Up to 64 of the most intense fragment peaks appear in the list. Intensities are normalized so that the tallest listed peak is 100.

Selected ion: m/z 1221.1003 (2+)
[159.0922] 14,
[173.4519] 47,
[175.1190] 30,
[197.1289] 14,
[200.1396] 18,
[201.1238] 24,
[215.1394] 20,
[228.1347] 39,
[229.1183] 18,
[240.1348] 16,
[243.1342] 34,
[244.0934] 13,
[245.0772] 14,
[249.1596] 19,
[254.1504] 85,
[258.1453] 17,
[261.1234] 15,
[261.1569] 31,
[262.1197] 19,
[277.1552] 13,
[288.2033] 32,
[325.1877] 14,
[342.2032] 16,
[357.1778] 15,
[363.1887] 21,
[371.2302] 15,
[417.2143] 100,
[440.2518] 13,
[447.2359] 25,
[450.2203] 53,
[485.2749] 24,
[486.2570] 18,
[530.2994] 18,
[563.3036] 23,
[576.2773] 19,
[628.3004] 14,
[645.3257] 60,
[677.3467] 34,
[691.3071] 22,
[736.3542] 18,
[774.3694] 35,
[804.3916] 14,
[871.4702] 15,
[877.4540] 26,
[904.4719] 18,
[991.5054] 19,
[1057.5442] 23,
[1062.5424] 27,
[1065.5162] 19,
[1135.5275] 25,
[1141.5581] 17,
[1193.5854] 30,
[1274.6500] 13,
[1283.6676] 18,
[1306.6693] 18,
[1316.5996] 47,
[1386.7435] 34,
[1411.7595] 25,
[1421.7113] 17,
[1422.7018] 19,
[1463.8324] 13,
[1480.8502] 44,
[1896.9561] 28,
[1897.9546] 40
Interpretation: KIEDYSNGLDIMASNLNISSEK [99%]
PTMs: none
Calculated monoisotopic mass: 2440.1792 Da
Explained intensity: 26%
Backbone bonds with an ion: 13 of 21
From protein: Lon protease (lon, Q8RHK0)
Precursor neutral mass: 2440.186 Da
Residues the ladder does not order: K1-E3, Y5-S6, N7-L9, N15-L16, S20-K22
Ions assigned: {"y2-H2O": 258.1453, "internal-LDI": 342.2032, "y3": 363.1887, "b3": 371.2302, "y4": 450.2203, "b4": 486.2570, "y5": 563.3036, "y12-NH3²⁺": 645.3257, "y6": 677.3467, "b6": 736.3542, "y8": 904.4719, "y9": 991.5054, "y10": 1062.5424, "b10": 1135.5275, "y11": 1193.5854, "y12": 1306.6693, "y13": 1421.7113}

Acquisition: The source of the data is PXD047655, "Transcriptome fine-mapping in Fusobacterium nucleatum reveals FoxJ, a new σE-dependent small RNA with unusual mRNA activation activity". The analysed material came from Fusobacterium nucleatum subsp. nucleatum ATCC 23726. The sample: strain: ATCC 23726; material: cells; genome: NZ_CP028109.1. Protease for the digest: trypsin. MS/MS on Orbitrap Fusion, fragmentation by HCD.